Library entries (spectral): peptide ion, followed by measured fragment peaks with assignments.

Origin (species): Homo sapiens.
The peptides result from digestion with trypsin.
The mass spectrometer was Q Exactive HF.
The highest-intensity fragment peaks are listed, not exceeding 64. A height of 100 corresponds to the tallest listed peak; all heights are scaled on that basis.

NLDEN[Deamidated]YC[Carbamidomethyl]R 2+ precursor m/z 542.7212
84.045	15	immonium E-H2O
84.081	19	?
86.097	88	immonium L/I
87.056	5	a1
88.040	29	immonium D
101.071	15	?
102.055	23	immonium E
110.072	17	?
120.081	36	?
129.102	62	?
130.050	3	?
130.065	3	?
130.086	9	?
136.076	31	immonium Y
141.102	8	?
145.061	8	?
147.113	21	?
148.061	9	?
155.117	16	?
169.097	4	?
169.134	14	?
173.128	15	?
175.119	18	y1
183.113	21	?
187.144	5	?
199.071	5	?
200.139	100	a2
201.123	13	?
215.139	5	?
217.082	36	?
226.118	9	?
227.102	3	?
228.134	22	b2
245.077	46	?
249.108	18	?
249.160	4	?
261.157	5	?
336.135	4	?
343.163	4	b3
348.187	14	?
358.164	3	internal LDE
372.195	3	?
404.192	9	?
414.212	5	?
441.202	4	?
459.217	12	?
463.204	5	?
477.231	21	?
499.202	7	?
590.317	15	?
606.325	4	?
613.238	12	y4
626.273	24	?
724.266	3	y5-H2O
727.321	45	?
742.285	25	y5
743.275	4	?
784.394	5	?
836.488	3	?
840.400	11	?
841.415	4	?
857.309	69	y6
888.379	5	?
980.360	14	?
Certainty: highly likely, 90%